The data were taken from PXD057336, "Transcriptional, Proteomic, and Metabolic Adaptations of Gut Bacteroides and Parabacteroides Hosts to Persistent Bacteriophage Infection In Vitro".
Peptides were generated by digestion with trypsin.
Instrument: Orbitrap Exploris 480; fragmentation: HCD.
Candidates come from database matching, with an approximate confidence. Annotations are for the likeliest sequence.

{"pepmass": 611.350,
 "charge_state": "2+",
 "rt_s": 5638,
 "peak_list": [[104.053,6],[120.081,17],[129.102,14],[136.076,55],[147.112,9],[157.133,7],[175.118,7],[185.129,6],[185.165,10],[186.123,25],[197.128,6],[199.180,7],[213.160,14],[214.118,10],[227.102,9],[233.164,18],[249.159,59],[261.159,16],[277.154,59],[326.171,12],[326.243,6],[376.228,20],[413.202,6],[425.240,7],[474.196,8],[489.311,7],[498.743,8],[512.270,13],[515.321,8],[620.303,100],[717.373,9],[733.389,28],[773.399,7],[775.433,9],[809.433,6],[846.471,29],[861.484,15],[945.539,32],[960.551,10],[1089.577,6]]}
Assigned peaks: 147.112 -> y1 +K, 620.303 -> y5, 733.389 -> y6 +I, 846.471 -> y7 +L, 945.539 -> y8 +V, 277.154 -> b2 +YL, 489.311 -> b4 +VL, 960.551 -> b8, 129.102 -> y1-H2O, 249.159 -> a2, 185.165 -> LV-CO internal, 213.160 -> LV internal, 326.243 -> LVL internal, 474.196 -> PFND internal, 120.081 -> immonium F, 136.076 -> immonium Y
ID: YLVLIPFNDK (very strong, 99%)
Mods: none | Matched intensity: 65% | Precursor neutral mass: 1220.685 Da | Order not shown by the fragments: Y1-L2, P6-N8